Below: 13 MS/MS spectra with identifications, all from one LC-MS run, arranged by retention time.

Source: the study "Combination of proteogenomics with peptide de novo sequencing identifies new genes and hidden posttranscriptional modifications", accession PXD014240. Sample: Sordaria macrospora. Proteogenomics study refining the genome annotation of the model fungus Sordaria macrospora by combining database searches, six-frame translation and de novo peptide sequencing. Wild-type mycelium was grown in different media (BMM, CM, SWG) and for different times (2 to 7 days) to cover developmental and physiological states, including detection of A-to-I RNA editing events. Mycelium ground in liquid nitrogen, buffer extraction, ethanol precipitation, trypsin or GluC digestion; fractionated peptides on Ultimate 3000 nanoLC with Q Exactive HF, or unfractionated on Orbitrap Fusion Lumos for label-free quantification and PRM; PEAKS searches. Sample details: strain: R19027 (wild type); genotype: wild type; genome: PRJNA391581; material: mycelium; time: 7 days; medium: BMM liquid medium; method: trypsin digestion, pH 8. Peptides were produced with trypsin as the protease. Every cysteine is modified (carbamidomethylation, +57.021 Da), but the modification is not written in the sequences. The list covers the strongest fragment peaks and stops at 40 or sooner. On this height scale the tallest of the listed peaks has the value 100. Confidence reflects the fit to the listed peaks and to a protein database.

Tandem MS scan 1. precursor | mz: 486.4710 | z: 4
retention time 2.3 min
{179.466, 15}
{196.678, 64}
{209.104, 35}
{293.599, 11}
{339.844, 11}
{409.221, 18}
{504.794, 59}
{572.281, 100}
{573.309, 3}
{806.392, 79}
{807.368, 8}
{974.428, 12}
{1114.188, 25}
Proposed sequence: AHSAM[Oxidation]TEQHQPHYYAR
Reliability: high, 90%
Elemental formula: C83H119N27O26S
Theoretical neutral mass: 1941.8540 Da
Mass error: +0.4 ppm
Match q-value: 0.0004
Source protein: CCR4-Not complex 3'-5'-exoribonuclease subunit Ccr4 (SMACR_09140, A0A8S8ZS29)
Organism: Sordaria macrospora
Labelled peaks:
m/z 409.221: y3+
m/z 572.281: y4+
m/z 806.392: y6+
m/z 209.104: b2+

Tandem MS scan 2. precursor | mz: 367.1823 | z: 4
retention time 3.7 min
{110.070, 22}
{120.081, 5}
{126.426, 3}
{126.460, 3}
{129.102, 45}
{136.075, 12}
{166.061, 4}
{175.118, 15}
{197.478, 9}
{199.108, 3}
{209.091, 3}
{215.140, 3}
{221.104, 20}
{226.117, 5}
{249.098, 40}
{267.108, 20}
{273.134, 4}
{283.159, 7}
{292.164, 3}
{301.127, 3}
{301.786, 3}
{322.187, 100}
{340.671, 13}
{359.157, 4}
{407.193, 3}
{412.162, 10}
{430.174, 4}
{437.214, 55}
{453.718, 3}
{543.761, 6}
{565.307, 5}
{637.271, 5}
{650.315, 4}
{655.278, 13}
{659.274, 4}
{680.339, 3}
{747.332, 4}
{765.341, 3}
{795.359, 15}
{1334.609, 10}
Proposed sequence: IEHYKDDKDFR
Reliability: very high, 99%
Elemental formula: C65H96N18O21
Theoretical neutral mass: 1464.6997 Da
Mass error: +0.2 ppm
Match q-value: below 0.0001
Source protein: Alpha-1,4 glucan phosphorylase (SMACR_09126, A0A8S8ZGG3)
Organism: Sordaria macrospora
Labelled peaks:
m/z 175.118: y1+
m/z 322.187: y2+
m/z 437.214: y3+
m/z 565.307: y4+
m/z 283.159: y4++
m/z 680.339: y5+
m/z 340.671: y5++
m/z 795.359: y6+
m/z 543.761: y8++
m/z 453.718: y7-NH3++
m/z 1334.609: y10-H2O+
m/z 215.140: a2+
m/z 249.098: EH-H2O internal
m/z 267.108: EH internal
m/z 273.134: HY-CO internal
m/z 292.164: YK internal
m/z 301.127: HY internal
m/z 359.157: KDD internal
m/z 407.193: YKD internal
m/z 412.162: EHY-H2O internal
m/z 430.174: EHY internal
m/z 110.070: immonium H
m/z 120.081: immonium F
m/z 136.075: immonium Y

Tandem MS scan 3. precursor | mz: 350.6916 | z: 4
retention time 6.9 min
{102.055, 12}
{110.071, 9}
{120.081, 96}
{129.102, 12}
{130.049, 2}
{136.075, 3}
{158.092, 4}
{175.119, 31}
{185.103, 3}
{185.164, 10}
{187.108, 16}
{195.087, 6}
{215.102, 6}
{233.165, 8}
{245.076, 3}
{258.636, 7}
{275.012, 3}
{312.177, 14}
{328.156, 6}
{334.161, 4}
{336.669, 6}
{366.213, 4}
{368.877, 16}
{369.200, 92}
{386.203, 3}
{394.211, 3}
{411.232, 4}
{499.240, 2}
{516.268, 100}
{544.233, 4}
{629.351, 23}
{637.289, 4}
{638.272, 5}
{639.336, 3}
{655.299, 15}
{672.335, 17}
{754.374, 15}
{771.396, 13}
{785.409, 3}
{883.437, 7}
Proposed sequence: KKGNEDVLFGHR
Reliability: very high, 99%
Elemental formula: C61H98N20O18
Theoretical neutral mass: 1398.7368 Da
Mass error: +0.4 ppm
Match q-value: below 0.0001
Source protein: Phosphoserine phosphatase (SMACR_04686, A0A8S8ZTF5)
Organism: Sordaria macrospora
Labelled peaks:
m/z 175.119: y1+
m/z 312.177: y2+
m/z 369.200: y3+
m/z 185.103: y3++
m/z 516.268: y4+
m/z 258.636: y4++
m/z 629.351: y5+
m/z 129.102: b2++
m/z 672.335: b6+
m/z 336.669: b6++
m/z 771.396: b7+
m/z 386.203: b7++
m/z 158.092: y1-NH3+
m/z 499.240: y4-NH3+
m/z 411.232: b4-NH3+
m/z 655.299: b6-NH3+
m/z 328.156: b6-NH3++
m/z 754.374: b7-NH3+
m/z 187.108: DV-CO internal
m/z 195.087: GH internal
m/z 215.102: DV internal
m/z 245.076: ED internal
m/z 102.055: immonium E
m/z 110.071: immonium H
m/z 120.081: immonium F

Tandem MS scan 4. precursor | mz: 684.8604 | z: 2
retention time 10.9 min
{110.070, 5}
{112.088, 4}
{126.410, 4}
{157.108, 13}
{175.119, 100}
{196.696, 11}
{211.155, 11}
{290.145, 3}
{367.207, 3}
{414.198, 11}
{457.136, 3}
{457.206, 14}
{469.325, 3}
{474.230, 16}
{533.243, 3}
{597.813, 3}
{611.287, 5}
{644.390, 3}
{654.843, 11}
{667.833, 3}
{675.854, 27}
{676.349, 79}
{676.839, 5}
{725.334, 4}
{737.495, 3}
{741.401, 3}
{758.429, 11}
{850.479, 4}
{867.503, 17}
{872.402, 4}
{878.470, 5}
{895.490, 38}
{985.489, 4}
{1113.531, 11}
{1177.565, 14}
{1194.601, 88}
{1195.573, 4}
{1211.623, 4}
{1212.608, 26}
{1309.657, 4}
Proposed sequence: RVQLFNHPSDR
Reliability: very high, 99%
Elemental formula: C59H93N21O17
Theoretical neutral mass: 1367.7058 Da
Mass error: +0.3 ppm
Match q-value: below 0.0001
Source protein: Glycogen [starch] synthase (SMACR_06646, A0A8S8ZZL8)
Organism: Sordaria macrospora
Labelled peaks:
m/z 175.119: y1+
m/z 290.145: y2+
m/z 474.230: y4+
m/z 611.287: y5+
m/z 725.334: y6+
m/z 872.402: y7+
m/z 985.489: y8+
m/z 1113.531: y9+
m/z 1212.608: y10+
m/z 644.390: b5+
m/z 758.429: b6+
m/z 895.490: b7+
m/z 1194.601: b10+
m/z 597.813: b10++
m/z 157.108: y1-H2O+
m/z 457.206: y4-NH3+
m/z 1195.573: y10-NH3+
m/z 367.207: b3-NH3+
m/z 741.401: b6-NH3+
m/z 878.470: b7-NH3+
m/z 1177.565: b10-NH3+
m/z 675.854: precursor-H2O++
m/z 676.349: precursor-NH3++
m/z 110.070: immonium H
m/z 112.088: immonium R-NH3

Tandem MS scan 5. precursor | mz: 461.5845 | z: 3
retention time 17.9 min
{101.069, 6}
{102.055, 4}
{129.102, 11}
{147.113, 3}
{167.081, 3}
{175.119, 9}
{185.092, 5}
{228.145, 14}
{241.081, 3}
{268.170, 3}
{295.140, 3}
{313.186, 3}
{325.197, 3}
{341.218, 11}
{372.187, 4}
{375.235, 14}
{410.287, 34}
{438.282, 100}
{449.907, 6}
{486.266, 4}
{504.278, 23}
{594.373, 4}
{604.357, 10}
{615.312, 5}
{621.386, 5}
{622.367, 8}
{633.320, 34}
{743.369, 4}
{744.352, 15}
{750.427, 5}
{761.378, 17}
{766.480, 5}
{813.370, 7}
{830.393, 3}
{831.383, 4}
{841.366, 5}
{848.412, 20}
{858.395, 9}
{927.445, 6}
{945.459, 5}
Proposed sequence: RAPLPSQEESLR
Reliability: very high, 99%
Elemental formula: C58H99N19O20
Theoretical neutral mass: 1381.7314 Da
Mass error: +0.2 ppm
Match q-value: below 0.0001
Source protein: Polyadenylation factor subunit 2 (SMACR_00122, A0A8S8ZTP6)
Organism: Sordaria macrospora
Labelled peaks:
m/z 175.119: y1+
m/z 375.235: y3+
m/z 504.278: y4+
m/z 633.320: y5+
m/z 761.378: y6+
m/z 848.412: y7+
m/z 945.459: y8+
m/z 228.145: b2+
m/z 325.197: b3+
m/z 438.282: b4+
m/z 268.170: b5++
m/z 622.367: b6+
m/z 750.427: b7+
m/z 486.266: y4-H2O+
m/z 615.312: y5-H2O+
m/z 743.369: y6-H2O+
m/z 744.352: y6-NH3+
m/z 372.187: y6-H2O++
m/z 830.393: y7-H2O+
m/z 831.383: y7-NH3+
m/z 927.445: y8-H2O+
m/z 604.357: b6-H2O+
m/z 410.287: a4+
m/z 594.373: a6+
m/z 167.081: PS-H2O internal
m/z 185.092: PS internal
m/z 102.055: immonium E

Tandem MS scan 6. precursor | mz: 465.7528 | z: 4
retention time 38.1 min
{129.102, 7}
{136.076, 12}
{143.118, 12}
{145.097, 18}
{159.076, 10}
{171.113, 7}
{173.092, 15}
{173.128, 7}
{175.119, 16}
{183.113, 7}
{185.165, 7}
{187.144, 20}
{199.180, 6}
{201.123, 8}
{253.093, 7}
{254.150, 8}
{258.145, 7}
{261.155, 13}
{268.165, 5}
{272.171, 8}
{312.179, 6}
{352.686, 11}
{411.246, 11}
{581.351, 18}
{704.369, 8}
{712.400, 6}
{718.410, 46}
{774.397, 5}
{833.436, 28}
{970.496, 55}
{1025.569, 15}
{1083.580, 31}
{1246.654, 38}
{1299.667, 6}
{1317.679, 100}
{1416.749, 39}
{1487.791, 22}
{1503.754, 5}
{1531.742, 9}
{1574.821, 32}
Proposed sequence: ATLSAVAYLHDHGIVHR
Reliability: very high, 99%
Elemental formula: C83H130N26O23
Theoretical neutral mass: 1858.9802 Da
Mass error: +1.0 ppm
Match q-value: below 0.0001
Source protein: Protein kinase domain-containing protein (SMACR_08748, A0A8S9A1P5)
Organism: Sordaria macrospora
Labelled peaks:
m/z 175.119: y1+
m/z 312.179: y2+
m/z 411.246: y3+
m/z 581.351: y5+
m/z 718.410: y6+
m/z 833.436: y7+
m/z 970.496: y8+
m/z 1083.580: y9+
m/z 1246.654: y10+
m/z 1317.679: y11+
m/z 1416.749: y12+
m/z 1487.791: y13+
m/z 1574.821: y14+
m/z 173.092: b2+
m/z 1299.667: y11-H2O+
m/z 268.165: b3-H2O+
m/z 145.097: a2+
m/z 143.118: AV-CO internal
m/z 159.076: SA internal
m/z 171.113: AV internal
m/z 173.128: LS-CO internal
m/z 183.113: LS-H2O internal
m/z 201.123: LS internal
m/z 253.093: HD internal
m/z 258.145: SAV internal
m/z 136.076: immonium Y

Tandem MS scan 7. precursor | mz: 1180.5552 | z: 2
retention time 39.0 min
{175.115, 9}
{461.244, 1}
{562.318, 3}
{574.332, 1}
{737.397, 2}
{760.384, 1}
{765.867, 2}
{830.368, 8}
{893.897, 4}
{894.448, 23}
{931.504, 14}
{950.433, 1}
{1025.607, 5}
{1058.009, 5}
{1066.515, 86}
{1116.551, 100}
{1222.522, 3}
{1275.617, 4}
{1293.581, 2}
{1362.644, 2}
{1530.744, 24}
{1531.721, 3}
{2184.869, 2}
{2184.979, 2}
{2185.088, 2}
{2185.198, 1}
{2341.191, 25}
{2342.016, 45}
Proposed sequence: [Acetyl]-ADSQETRPASHAGSWYLGSAAR
Reliability: high, 90%
Elemental formula: C100H150N32O35
Theoretical neutral mass: 2359.0941 Da
Mass error: +0.7 ppm
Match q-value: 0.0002
Source protein: MEMO1 protein (SMACR_07390, A0A8S8ZME7)
Organism: Sordaria macrospora
Labelled peaks:
m/z 461.244: y5+
m/z 574.332: y6+
m/z 737.397: y7+
m/z 1275.617: y12+
m/z 1362.644: y13+
m/z 1530.744: y15+
m/z 765.867: y15++
m/z 894.448: y17++
m/z 1066.515: y20++
m/z 830.368: b7+
m/z 1222.522: b11+
m/z 1293.581: b12+
m/z 893.897: b16++
m/z 950.433: b17++
m/z 1058.009: y20-NH3++

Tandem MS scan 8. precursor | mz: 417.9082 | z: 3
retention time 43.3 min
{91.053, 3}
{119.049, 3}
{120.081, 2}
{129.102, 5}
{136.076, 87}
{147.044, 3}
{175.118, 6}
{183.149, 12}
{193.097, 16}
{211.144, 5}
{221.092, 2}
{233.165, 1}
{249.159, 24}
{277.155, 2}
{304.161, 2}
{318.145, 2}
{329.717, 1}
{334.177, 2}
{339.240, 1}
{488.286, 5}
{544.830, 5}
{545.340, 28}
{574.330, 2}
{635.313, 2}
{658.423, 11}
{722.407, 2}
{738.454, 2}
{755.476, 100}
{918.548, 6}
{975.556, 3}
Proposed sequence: YLGYPIKLER
Reliability: very high, 99%
Elemental formula: C60H94N14O15
Theoretical neutral mass: 1250.7023 Da
Mass error: +0.4 ppm
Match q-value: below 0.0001
Source protein: CSN8/PSMD8/EIF3K domain-containing protein (SMACR_03534, A0A8S9A2V4)
Organism: Sordaria macrospora
Labelled peaks:
m/z 175.118: y1+
m/z 304.161: y2+
m/z 545.340: y4+
m/z 658.423: y5+
m/z 329.717: y5++
m/z 755.476: y6+
m/z 918.548: y7+
m/z 975.556: y8+
m/z 488.286: y8++
m/z 544.830: y9++
m/z 277.155: b2+
m/z 334.177: b3+
m/z 738.454: y6-NH3+
m/z 249.159: a2+
m/z 183.149: PI-CO internal
m/z 193.097: GY-CO internal
m/z 211.144: PI internal
m/z 221.092: GY internal
m/z 318.145: GYP internal
m/z 339.240: PIK internal
m/z 136.076: immonium Y

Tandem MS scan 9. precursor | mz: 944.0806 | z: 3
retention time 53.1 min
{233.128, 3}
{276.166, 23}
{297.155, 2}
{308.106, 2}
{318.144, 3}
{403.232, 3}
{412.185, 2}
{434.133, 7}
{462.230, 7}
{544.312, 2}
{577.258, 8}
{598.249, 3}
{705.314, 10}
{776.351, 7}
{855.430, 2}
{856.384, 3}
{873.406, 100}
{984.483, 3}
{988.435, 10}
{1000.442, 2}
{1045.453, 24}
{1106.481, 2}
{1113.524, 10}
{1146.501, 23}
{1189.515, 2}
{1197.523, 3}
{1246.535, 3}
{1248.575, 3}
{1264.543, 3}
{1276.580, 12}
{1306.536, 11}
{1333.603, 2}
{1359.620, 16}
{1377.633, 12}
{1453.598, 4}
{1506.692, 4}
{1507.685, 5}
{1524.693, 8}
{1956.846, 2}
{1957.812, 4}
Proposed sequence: LGPYLSSHEEYTFCTGDPAQDADTR
Reliability: very high, 99%
Elemental formula: C121H176N32O45S
Theoretical neutral mass: 2829.2188 Da
Mass error: +0.4 ppm
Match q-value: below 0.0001
Source protein: Endoplasmic oxidoreductin-1 (SMACR_04971, A0A8S8ZFU4)
Organism: Sordaria macrospora
Labelled peaks:
m/z 276.166: y2+
m/z 462.230: y4+
m/z 577.258: y5+
m/z 705.314: y6+
m/z 776.351: y7+
m/z 873.406: y8+
m/z 988.435: y9+
m/z 1045.453: y10+
m/z 1146.501: y11+
m/z 1306.536: y12+
m/z 1453.598: y13+
m/z 544.312: b5+
m/z 855.430: b8+
m/z 984.483: b9+
m/z 1113.524: b10+
m/z 1276.580: b11+
m/z 1377.633: b12+
m/z 1524.693: b13+
m/z 1957.812: b17+
m/z 856.384: y8-NH3+
m/z 1359.620: b12-H2O+
m/z 1506.692: b13-H2O+
m/z 297.155: PAQ internal
m/z 308.106: FC internal
m/z 318.144: GPY internal
m/z 412.185: YTF internal
m/z 434.133: CTGD internal
m/z 598.249: PAQDAD internal
m/z 1507.685: b13-H2O+ isotope

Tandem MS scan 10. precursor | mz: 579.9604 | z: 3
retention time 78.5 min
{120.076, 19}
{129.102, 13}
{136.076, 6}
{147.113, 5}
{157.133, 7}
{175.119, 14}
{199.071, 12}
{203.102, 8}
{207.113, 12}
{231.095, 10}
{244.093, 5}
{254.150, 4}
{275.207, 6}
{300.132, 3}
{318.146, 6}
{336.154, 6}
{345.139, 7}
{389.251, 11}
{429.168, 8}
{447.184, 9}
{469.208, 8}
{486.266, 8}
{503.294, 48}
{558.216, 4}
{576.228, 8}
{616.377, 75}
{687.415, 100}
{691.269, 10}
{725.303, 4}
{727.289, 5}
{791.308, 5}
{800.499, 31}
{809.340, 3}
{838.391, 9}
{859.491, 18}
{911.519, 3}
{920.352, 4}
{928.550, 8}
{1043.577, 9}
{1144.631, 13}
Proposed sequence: [Acetyl]-SSFTETDQLAINTIR
Reliability: very high, 99%
Elemental formula: C74H120N20O28
Theoretical neutral mass: 1736.8581 Da
Mass error: +0.7 ppm
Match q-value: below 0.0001
Source protein: Transketolase (SMACR_04018, A0A8S8ZPE7)
Organism: Sordaria macrospora
Labelled peaks:
m/z 175.119: y1+
m/z 389.251: y3+
m/z 503.294: y4+
m/z 616.377: y5+
m/z 687.415: y6+
m/z 800.499: y7+
m/z 928.550: y8+
m/z 1043.577: y9+
m/z 1144.631: y10+
m/z 486.266: y4-NH3+
m/z 199.071: b2-H2O+
m/z 447.184: b4-H2O+
m/z 576.228: b5-H2O+
m/z 336.154: a3+
m/z 244.093: DQ internal
m/z 345.139: TDQ internal

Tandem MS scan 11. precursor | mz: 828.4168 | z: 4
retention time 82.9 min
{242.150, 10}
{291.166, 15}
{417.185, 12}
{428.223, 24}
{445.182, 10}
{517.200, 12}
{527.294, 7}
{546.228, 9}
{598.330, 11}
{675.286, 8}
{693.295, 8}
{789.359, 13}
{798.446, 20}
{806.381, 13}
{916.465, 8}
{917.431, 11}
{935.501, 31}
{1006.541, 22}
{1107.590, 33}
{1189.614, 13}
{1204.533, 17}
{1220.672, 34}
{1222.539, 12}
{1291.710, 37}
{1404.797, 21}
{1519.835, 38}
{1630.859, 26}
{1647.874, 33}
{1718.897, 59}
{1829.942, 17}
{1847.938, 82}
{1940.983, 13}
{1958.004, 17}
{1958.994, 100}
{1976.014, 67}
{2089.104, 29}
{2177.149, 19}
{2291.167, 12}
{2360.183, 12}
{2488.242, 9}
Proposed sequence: NSGWTFLQSNSLQEAQDLALTAHSLAVHSGK
Reliability: very high, 99%
Elemental formula: C144H224N42O48
Theoretical neutral mass: 3309.6378 Da
Mass error: +0.1 ppm
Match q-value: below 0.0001
Source protein: Sulfite reductase [NADPH] subunit beta (SMACR_07163, A0A8S8ZTY8)
Organism: Sordaria macrospora
Labelled peaks:
m/z 291.166: y3+
m/z 428.223: y4+
m/z 527.294: y5+
m/z 598.330: y6+
m/z 798.446: y8+
m/z 935.501: y9+
m/z 1006.541: y10+
m/z 1107.590: y11+
m/z 1220.672: y12+
m/z 1291.710: y13+
m/z 1404.797: y14+
m/z 1519.835: y15+
m/z 1647.874: y16+
m/z 1718.897: y17+
m/z 1847.938: y18+
m/z 1976.014: y19+
m/z 2089.104: y20+
m/z 445.182: b4+
m/z 546.228: b5+
m/z 693.295: b6+
m/z 806.381: b7+
m/z 1222.539: b11+
m/z 1630.859: y16-NH3+
m/z 1829.942: y18-H2O+
m/z 1958.004: y19-H2O+
m/z 1958.994: y19-NH3+
m/z 2360.183: y23-NH3+
m/z 2488.242: y24-NH3+
m/z 675.286: b6-H2O+
m/z 789.359: b7-NH3+
m/z 1204.533: b11-H2O+
m/z 417.185: a4+
m/z 242.150: LQ internal

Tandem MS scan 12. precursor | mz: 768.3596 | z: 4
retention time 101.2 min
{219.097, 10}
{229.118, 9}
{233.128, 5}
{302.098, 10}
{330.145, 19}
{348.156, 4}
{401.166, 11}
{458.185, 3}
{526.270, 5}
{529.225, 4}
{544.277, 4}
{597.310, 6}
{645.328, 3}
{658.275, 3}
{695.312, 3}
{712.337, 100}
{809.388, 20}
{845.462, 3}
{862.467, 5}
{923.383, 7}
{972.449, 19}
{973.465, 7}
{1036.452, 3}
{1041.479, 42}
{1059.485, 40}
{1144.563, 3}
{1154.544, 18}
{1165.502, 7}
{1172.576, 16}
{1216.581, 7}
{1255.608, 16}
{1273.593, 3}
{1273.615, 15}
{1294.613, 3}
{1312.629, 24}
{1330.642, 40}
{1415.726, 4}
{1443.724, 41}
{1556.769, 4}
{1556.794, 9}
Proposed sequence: RPASNADPYSITGIIMETCFGAVDDAVEA
Reliability: high, 90%
Elemental formula: C131H204N34O47S2
Theoretical neutral mass: 3069.4060 Da
Mass error: +1.1 ppm
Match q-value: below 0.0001
Source protein: Glutamine synthetase (SMACR_09041, A0A8S8ZJC2)
Organism: Sordaria macrospora
Labelled peaks:
m/z 219.097: y2+
m/z 526.270: b5+
m/z 597.310: b6+
m/z 712.337: b7+
m/z 809.388: b8+
m/z 972.449: b9+
m/z 1059.485: b10+
m/z 1172.576: b11+
m/z 1273.615: b12+
m/z 1330.642: b13+
m/z 1443.724: b14+
m/z 1556.794: b15+
m/z 695.312: b7-NH3+
m/z 348.156: b7-NH3++
m/z 1041.479: b10-H2O+
m/z 1154.544: b11-H2O+
m/z 1255.608: b12-H2O+
m/z 1312.629: b13-H2O+
m/z 1415.726: a14+
m/z 229.118: VE internal
m/z 302.098: DDA internal
m/z 401.166: AVDD internal

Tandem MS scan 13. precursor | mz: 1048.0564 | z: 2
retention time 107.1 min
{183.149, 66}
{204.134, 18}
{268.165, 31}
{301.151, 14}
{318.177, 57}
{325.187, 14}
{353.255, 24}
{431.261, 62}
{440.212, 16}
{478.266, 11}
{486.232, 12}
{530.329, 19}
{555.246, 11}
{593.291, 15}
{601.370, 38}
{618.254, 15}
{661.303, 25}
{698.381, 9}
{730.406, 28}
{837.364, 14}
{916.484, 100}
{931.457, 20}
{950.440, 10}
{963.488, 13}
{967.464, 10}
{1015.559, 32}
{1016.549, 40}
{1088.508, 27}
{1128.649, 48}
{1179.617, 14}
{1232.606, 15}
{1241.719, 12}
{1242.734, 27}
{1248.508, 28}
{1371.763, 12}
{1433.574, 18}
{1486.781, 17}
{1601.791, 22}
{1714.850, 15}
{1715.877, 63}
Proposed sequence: LGPINDDELLVWEAVINGK
Reliability: very high, 99%
Elemental formula: C95H151N23O30
Theoretical neutral mass: 2094.0997 Da
Mass error: -0.7 ppm
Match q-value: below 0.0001
Source protein: UBC core domain-containing protein (SMACR_05726, A0A8S8ZH85)
Organism: Sordaria macrospora
Labelled peaks:
m/z 204.134: y2+
m/z 318.177: y3+
m/z 431.261: y4+
m/z 530.329: y5+
m/z 601.370: y6+
m/z 730.406: y7+
m/z 916.484: y8+
m/z 1015.559: y9+
m/z 1128.649: y10+
m/z 1241.719: y11+
m/z 1714.850: y15+
m/z 268.165: b3+
m/z 967.464: b9+
m/z 1179.617: b11+
m/z 301.151: y3-NH3+
m/z 478.266: b5-NH3+
m/z 593.291: b6-NH3+
m/z 837.364: b8-NH3+
m/z 950.440: b9-NH3+
m/z 325.187: PIN internal
m/z 440.212: PIND internal
m/z 486.232: VWEA internal